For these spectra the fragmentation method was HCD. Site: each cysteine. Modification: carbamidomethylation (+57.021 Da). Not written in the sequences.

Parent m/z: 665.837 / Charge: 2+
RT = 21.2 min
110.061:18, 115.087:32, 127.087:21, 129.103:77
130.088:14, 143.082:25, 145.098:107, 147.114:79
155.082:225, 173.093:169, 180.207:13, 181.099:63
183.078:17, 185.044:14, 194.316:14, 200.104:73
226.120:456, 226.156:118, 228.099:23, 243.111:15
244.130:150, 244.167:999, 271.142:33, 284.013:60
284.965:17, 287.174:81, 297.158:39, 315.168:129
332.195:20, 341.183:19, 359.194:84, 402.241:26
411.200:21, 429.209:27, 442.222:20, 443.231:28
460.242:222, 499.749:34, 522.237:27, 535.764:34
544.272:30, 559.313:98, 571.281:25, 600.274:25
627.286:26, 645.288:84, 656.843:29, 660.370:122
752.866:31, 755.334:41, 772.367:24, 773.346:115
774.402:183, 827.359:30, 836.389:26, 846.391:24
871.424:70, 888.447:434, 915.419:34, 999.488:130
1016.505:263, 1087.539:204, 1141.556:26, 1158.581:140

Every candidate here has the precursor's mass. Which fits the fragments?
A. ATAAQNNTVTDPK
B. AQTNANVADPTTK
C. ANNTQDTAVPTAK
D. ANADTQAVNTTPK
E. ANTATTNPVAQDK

Which one? A, ATAAQNNTVTDPK.

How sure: very strong, 99%
Fragment matches: y_2 (244.167) | b_3-H2O (226.120) | y_8 (888.447) | y_9 (1016.505) | b_2-H2O (155.082) | y_4 (460.242) | y_10 (1087.539) | y_7 (774.402) | b_2 (173.093) | b_3 (244.130) | y_11 (1158.581) | y_9-NH3 (999.488) | b_4 (315.168) | y_2-H2O (226.156) | a_2 (145.098) | y_5 (559.313) | y_3 (359.194) | a_4 (287.174) | y_1 (147.114) | y_1-H2O (129.103) | int(AQ) (200.104) | b_9 (871.424) | b_8-NH3 (755.334) | b_4-H2O (297.158) | y_10-NH3++ (535.764) | y_9-H2O++ (499.749) | int(AAQ) (271.142) | int(AA-CO) (115.087) | y_10++ (544.272) | b_5 (443.231) | int(NNTV) (429.209) | y_11-NH3 (1141.556) | int(AA) (143.082) | y_11-NH3++ (571.281) | b_8 (772.367) | y_3-H2O (341.183) | int(QN) (243.111) | y_1-NH3 (130.088)